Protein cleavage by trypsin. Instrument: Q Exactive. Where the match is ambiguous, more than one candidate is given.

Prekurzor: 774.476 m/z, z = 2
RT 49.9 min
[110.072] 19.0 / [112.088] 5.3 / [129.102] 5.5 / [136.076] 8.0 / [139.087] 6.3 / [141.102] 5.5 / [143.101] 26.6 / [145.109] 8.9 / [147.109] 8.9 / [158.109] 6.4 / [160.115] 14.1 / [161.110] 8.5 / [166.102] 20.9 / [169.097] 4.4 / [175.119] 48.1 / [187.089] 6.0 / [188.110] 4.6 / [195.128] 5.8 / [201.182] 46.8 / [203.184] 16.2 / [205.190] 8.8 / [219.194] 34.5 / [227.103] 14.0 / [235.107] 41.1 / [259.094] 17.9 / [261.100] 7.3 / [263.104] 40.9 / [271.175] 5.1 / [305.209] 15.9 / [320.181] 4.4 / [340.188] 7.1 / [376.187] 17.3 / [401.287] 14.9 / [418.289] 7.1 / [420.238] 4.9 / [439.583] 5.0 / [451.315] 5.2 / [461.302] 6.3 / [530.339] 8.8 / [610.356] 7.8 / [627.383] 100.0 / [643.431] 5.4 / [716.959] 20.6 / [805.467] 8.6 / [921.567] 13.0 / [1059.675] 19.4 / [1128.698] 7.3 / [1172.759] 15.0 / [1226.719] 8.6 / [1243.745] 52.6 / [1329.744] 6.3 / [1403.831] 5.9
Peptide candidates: {"DFLLK(itraq8)PELLR": "99%"}
Mods: an iTRAQ 8-plex tag on K5
Theoretical neutral mass: 1546.9390 Da
Intensity explained: 54%
Cleavages seen: 8 of 9
Neutral mass: 1546.937 Da
Stretches of unproven order: none
Labelled peaks:
175.119  y(1)
401.287  y(3)
530.339  y(4)
627.383  y(5)
1059.675  y(6)
1172.759  y(7)
643.431  y(8)++
716.959  y(9)++
263.104  b(2)
376.187  b(3)
921.567  b(5)
271.175  y(2)-NH3
610.356  y(5)-NH3
1243.745  b(8)-NH3
235.107  a(2)
227.103  int(PE)
340.188  int(PEL)
112.088  imm R-NH3